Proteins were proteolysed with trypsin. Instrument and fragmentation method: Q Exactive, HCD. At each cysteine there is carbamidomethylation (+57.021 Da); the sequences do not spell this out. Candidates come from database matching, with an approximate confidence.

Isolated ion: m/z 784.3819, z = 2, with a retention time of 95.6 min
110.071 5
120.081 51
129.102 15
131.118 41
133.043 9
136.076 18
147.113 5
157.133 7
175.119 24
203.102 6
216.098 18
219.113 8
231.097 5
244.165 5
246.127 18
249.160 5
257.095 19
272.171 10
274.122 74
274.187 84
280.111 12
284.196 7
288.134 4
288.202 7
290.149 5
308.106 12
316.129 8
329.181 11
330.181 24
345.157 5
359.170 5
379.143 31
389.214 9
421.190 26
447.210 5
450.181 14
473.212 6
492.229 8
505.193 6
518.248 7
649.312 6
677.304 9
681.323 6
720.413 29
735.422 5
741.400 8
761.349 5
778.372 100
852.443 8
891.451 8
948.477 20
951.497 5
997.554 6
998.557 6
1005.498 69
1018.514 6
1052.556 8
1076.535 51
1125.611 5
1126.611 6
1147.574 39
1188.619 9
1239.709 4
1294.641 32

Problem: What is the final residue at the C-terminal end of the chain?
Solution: R, arginine.

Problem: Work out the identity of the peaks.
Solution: 175.119 y1 +R, 274.187 y2 +V, 389.214 y3 +D, 681.323 y5 +YE, 778.372 y6 +P, 891.451 y7 +I, 948.477 y8 +G, 1005.498 y9 +G, 1076.535 y10 +A, 1147.574 y11 +A, 1294.641 y12 +F, 274.122 b2 +LC, 421.190 b3 +F, 492.229 b4 +A, 677.304 b7 +AGG, 761.349 y6-NH3, 246.127 a2, 649.312 a7, 219.113 internal FA, 280.111 internal CF-CO, 290.149 internal FAA, 308.106 internal CF, 379.143 internal CFA, 450.181 internal CFAA, 505.193 internal PYED, 120.081 F immonium, 133.043 C(cam) immonium, 136.076 Y immonium

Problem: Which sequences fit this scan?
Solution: LCFAAGGIPYEDVR
Est. probability: 0.99